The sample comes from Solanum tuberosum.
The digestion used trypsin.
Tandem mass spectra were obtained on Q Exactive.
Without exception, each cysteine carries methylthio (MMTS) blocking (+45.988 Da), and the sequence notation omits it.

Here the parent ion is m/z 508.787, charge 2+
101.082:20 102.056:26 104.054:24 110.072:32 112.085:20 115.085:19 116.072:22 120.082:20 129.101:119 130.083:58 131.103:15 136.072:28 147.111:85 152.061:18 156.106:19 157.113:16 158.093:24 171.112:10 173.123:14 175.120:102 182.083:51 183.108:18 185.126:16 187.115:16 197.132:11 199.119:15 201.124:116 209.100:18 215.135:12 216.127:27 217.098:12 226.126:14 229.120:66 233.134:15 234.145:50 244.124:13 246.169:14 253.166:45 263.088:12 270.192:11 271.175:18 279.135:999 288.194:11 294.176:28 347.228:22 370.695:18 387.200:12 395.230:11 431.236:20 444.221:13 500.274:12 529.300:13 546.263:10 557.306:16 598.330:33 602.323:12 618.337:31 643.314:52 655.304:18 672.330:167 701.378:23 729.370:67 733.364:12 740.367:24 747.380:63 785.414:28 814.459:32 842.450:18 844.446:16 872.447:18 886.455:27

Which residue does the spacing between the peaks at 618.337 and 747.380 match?
Gap 129.043: glutamate (E), residue mass 129.043.

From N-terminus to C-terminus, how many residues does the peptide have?
Residues: 9.

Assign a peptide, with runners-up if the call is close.
IREGAAMIR
Match confidence: 0.99

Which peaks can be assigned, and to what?
104.054 -> imm(M); 158.093 -> y(1)-NH3+; 175.120 -> y(1)+; 253.166 -> b(2)-NH3+; 270.192 -> b(2)+; 271.175 -> y(2)-NH3+; 500.274 -> p-NH3++; 598.330 -> b(6)+; 618.337 -> y(6)+; 701.378 -> a(7)+; 729.370 -> b(7)+; 747.380 -> y(7)+; 814.459 -> a(8)+; 842.450 -> b(8)+; 886.455 -> y(8)-NH3+